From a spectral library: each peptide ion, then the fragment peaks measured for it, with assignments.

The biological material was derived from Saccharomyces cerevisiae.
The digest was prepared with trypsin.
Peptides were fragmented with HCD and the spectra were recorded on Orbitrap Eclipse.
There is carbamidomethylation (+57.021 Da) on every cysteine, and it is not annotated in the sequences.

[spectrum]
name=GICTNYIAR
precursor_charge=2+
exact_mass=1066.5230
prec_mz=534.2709
m/z;Relative;label
110.071;63;
126.091;494;
129.102;78;
133.043;173;imm. C(cam)
136.076;80;imm. Y
143.118;519;a2
157.134;139;
171.113;90;b2
173.129;236;
175.119;284;y1
181.561;76;
181.571;89;
185.129;102;
201.124;83;
242.151;229;
246.157;91;y2
272.162;65;
327.240;78;
341.219;109;
345.226;106;
357.220;160;
359.241;77;y3
412.257;82;
416.197;85;
474.269;163;
502.275;141;
522.305;67;y4
543.326;999;
573.337;204;
636.348;274;y5
672.406;139;
707.874;71;
713.432;499;
737.396;324;y6
831.389;70;
866.456;178;
883.537;421;
886.500;71;
897.427;516;y7
954.575;183;
Probability correct: 99%

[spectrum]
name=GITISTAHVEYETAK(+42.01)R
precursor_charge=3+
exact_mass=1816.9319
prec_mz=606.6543
m/z;Relative;label
159.092;178;
171.113;172;b2
174.161;126;
175.120;239;y1
185.166;156;
187.145;590;int IT-CO
215.140;146;int IT
254.151;229;b3-H2O
272.162;227;b3
338.184;137;
383.158;134;
397.185;205;int STAH
452.227;160;
496.254;170;
501.282;207;
517.311;257;y4
534.236;160;
535.315;534;
552.246;160;
574.333;187;
587.799;401;y9++
622.333;246;
623.325;161;
645.370;536;
646.359;197;y5
673.841;141;y11++
717.357;888;y12++
737.361;284;b14++
773.900;316;y13++
809.418;365;y6
815.476;326;
816.493;296;
824.404;999;
824.925;609;
830.403;171;
938.461;867;y7
986.602;152;
1001.556;424;
1037.529;665;y8
1174.589;293;y9
Probability correct: 99%